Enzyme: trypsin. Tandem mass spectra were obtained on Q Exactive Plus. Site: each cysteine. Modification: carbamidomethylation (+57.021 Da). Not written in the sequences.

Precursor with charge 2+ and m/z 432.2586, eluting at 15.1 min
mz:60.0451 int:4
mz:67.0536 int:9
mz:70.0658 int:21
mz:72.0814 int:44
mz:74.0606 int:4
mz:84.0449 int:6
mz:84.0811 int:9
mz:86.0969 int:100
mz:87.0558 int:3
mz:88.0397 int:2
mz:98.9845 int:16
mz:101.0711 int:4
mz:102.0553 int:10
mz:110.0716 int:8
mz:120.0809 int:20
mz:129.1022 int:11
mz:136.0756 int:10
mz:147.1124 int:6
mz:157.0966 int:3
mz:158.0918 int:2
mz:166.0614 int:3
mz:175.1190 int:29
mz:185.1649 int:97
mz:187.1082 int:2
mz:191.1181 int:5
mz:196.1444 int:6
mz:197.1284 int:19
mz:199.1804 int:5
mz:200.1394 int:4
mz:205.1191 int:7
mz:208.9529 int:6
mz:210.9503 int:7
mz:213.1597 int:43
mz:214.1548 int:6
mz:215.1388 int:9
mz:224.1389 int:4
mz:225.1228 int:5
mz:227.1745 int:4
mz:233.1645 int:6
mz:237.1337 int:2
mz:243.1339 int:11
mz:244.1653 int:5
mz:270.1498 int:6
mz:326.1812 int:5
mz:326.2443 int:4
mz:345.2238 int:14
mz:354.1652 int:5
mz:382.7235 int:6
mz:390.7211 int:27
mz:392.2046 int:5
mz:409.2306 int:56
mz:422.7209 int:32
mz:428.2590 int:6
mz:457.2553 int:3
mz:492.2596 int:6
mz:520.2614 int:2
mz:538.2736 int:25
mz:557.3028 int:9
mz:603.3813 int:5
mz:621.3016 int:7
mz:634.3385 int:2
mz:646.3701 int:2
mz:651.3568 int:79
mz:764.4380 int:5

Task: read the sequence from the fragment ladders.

Precursor (2+) at m/z 432.2586: neutral mass 862.503 Da.

Reading from the C-terminal end, the y series starts at water plus a proton (19.018):
y1 175.1190: +156.1012 = R
y3 409.2306: +234.1116 = perhaps A + Y, or F + S, or H + P (order unknown)
y4 538.2736: +129.0430 = E
y5 651.3568: +113.0832 = L/I
y6 764.4380: +113.0812 = L/I
What remains between the final y ion and the whole peptide (MH+)? 99.07 = V

b ladder, read from the N-terminal end, beginning with a proton (1.007):
b2 213.1597: +212.1524 = perhaps L/I + V (order unknown)
b3 326.2443: +113.0846 = L/I

These singly charged ions give only part of the sequence: VLLE(234.1116 Da)R. L stands for leucine or isoleucine, which have the same mass.

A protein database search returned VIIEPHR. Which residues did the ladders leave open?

234.1116: PH, 234.112 by calculation
Peptide mass: 862.502 Da (calculated).

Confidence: near certain, 99%
Labelled peaks:
* 175.12 = y1+
* 409.23 = y3+
* 538.27 = y4+
* 651.36 = y5+
* 326.18 = y5++
* 764.44 = y6+
* 382.72 = y6++
* 213.16 = b2+
* 326.24 = b3+
* 158.09 = y1-NH3+
* 392.20 = y3-NH3+
* 520.26 = y4-H2O+
* 185.16 = a2+
* 199.18 = int(II-CO)
* 215.14 = int(IE-CO)
* 225.12 = int(IE-H2O)
* 227.17 = int(II)
* 243.13 = int(IE)
* 70.07 = immonium P
* 72.08 = immonium V
* 84.04 = immonium E-H2O
* 86.10 = immonium L/I
* 102.06 = immonium E
* 110.07 = immonium H